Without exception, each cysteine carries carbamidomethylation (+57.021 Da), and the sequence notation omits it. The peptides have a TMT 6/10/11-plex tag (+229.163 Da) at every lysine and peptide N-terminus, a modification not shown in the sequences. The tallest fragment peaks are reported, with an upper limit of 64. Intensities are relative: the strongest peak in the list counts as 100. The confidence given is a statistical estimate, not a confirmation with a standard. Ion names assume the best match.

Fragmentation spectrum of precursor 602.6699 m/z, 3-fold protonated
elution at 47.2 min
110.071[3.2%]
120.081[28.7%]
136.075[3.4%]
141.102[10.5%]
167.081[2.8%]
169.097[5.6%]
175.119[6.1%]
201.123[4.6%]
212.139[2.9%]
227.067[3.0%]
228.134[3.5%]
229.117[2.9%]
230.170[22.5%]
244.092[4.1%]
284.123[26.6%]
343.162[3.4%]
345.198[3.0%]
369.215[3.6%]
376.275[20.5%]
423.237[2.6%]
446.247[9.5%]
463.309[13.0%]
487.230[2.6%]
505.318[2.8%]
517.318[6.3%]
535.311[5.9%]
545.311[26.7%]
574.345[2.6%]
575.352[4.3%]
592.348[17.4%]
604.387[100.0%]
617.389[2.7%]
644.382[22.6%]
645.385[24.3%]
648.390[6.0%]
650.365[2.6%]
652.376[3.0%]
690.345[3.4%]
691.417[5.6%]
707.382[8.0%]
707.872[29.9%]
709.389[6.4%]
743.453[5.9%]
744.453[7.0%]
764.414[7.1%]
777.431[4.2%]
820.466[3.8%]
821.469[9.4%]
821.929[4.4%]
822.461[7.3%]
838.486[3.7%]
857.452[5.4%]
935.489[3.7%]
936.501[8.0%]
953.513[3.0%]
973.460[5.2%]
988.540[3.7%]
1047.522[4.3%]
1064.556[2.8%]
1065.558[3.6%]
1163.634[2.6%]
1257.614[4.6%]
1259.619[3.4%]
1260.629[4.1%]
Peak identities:
175.119: y1 +R
423.237: y3 +FT
650.365: y5 +NI
707.382: y6 +G
820.466: y7 +L
935.489: y8 +D
345.198: b1 +D
446.247: b2 +T
545.311: b3 +V
644.382: b4 +V
743.453: b5 +V
690.345: y6-NH3
517.318: a3
343.162: int(VQD)
120.081: F immonium
230.170: whole tag
ID: DTVVVQDLGNIFTR 0.99
Modifications: only the fixed ones | Monoisotopic mass: 1804.9886 Da | Explained intensity: 28% | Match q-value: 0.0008 | Protein: Lysosomal protective protein (CTSA, P10619) | Residues: 294-307 | Species: Homo sapiens | Order not shown by the fragments: N10-I11, F12-T13

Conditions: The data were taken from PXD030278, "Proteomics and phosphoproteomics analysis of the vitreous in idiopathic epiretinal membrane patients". The sample under study is from Homo sapiens. Vitreous lysed with protease and phosphatase inhibitors, acetone-precipitated, trypsin-digested, TMT-labelled, high-pH RP fractionated into 9 fractions, IMAC phosphopeptide enrichment; nanoLC-MS/MS on Orbitrap Exploris 480 with FAIMS, DDA HCD. Sample conditions: material: vitreous humor. Proteolysis was carried out with trypsin. The mass spectrometer used was Orbitrap Exploris 480, with HCD as the fragmentation method.